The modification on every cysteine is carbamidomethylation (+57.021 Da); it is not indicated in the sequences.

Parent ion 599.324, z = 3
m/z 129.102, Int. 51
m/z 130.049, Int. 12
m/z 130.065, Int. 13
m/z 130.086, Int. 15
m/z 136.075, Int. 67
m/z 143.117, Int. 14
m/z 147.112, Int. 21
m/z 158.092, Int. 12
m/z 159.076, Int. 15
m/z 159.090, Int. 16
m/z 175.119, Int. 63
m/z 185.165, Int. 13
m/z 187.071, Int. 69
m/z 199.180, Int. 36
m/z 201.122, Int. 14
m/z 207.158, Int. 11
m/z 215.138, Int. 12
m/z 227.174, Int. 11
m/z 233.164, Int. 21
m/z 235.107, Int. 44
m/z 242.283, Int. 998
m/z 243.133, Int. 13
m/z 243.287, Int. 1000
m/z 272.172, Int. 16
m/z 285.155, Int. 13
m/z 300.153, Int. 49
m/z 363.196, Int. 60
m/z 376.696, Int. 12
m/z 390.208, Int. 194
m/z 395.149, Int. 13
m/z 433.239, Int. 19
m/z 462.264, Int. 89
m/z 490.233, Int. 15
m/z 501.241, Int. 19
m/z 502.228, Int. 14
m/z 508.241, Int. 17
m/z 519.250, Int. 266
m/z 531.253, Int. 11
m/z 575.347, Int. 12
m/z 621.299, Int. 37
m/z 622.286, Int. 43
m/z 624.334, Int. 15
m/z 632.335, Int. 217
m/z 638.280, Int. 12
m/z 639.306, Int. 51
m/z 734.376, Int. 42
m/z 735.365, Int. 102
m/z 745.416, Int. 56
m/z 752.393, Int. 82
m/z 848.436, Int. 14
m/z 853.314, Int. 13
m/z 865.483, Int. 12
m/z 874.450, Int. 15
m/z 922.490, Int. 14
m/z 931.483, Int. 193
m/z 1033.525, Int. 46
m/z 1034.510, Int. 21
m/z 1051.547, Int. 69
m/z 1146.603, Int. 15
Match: QPEGLNILGELIEGTGR (near certain)
Matched intensity: 38% | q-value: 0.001 | Organism: Nasonia vitripennis | Precursor neutral mass: 1794.950 Da
Identified fragments:
158.092 → y1-NH3
175.119 → y1
285.155 → int. GLN
300.153 → int. EGL
390.208 → y4
395.149 → b4-NH3
501.241 → y5-H2O
502.228 → y5-NH3
508.241 → b5-NH3
519.250 → y5
621.299 → b6-H2O
622.286 → b6-NH3
624.334 → int. PEGLNI
632.335 → y6
639.306 → b6
734.376 → b7-H2O
735.365 → b7-NH3
745.416 → y7
752.393 → b7
848.436 → b8-NH3
865.483 → b8
874.450 → y8
922.490 → b9
931.483 → y9
1033.525 → b10-H2O
1034.510 → b10-NH3
1051.547 → b10
1146.603 → b11-H2O

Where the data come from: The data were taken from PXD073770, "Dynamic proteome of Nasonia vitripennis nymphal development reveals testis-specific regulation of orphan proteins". The biological material was derived from Nasonia vitripennis. Digestion enzyme: trypsin. The instrument used was Q Exactive HF.